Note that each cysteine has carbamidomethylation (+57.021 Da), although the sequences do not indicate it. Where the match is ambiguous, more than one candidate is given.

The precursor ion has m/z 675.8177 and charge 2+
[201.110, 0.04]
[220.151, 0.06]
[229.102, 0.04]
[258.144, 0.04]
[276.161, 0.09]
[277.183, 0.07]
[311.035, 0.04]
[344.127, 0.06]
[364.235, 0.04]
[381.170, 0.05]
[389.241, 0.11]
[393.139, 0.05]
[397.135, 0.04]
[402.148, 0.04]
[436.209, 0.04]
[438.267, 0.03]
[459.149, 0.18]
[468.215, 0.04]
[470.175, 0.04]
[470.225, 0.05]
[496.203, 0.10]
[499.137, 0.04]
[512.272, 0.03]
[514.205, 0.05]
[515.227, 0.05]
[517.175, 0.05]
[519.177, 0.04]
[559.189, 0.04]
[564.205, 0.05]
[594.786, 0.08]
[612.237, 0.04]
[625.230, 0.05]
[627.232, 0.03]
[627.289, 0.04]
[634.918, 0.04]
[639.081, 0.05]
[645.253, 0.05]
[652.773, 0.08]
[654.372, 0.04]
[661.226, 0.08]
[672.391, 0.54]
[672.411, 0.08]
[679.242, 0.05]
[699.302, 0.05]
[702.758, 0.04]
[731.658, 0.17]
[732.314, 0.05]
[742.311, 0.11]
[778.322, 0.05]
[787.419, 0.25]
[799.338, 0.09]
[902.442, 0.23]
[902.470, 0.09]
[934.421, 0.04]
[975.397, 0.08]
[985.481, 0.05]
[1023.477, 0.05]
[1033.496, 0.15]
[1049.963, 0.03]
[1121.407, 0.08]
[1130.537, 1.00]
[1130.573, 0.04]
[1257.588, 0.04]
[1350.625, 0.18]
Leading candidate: YGPMDDPSVVE(me)K
Confidence: 50%
Could also be: something else (prob. 50%)
Precursor neutral mass: 1349.621 Da
Interpreted peaks: 389.24: y3, 672.39: y6, 787.42: y7, 902.44: y8, 1033.50: y9, 1130.54: y10, 564.21: b5, 679.24: b6, 654.37: y6-H2O, 661.23: b6-H2O, 1350.63: parent, 229.10: int. PM, 344.13: int. PMD

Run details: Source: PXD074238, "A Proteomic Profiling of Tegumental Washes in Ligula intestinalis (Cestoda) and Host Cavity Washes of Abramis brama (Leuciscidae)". The sample: extract: PBS wash with protease inhibitors. Digested with trypsin. Measurements were performed with timsTOF Pro as the instrument.